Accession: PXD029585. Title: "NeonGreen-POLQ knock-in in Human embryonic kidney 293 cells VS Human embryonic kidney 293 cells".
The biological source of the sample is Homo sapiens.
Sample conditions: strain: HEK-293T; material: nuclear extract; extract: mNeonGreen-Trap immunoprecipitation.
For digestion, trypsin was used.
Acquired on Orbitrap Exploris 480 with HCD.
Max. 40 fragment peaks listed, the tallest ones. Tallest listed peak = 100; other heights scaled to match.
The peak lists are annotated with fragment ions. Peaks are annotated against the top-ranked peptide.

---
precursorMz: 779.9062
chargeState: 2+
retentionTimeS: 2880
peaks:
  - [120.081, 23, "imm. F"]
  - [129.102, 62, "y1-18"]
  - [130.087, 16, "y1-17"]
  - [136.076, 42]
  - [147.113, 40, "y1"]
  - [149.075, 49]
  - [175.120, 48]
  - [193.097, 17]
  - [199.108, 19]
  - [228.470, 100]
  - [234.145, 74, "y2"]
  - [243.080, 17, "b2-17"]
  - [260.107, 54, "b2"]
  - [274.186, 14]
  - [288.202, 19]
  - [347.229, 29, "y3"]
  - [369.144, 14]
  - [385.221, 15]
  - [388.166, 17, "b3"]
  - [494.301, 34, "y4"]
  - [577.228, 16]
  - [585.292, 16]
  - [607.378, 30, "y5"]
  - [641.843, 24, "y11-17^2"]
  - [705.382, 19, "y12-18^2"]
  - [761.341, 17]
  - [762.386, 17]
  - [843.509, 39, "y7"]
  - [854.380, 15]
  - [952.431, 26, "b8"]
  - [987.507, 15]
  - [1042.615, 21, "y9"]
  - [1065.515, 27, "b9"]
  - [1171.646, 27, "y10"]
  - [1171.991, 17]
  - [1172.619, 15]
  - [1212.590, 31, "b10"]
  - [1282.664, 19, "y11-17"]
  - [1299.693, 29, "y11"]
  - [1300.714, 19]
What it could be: {"MQQEAQHVLFLSK": "99%"}
PTMs: none | Elemental formula: C69H111N19O20S | Mass error: +0.3 ppm | Matched intensity: 58% | Cleavages seen: 9 of 12 | Source protein: Coiled-coil domain-containing protein 137 (CCDC137, Q6PK04)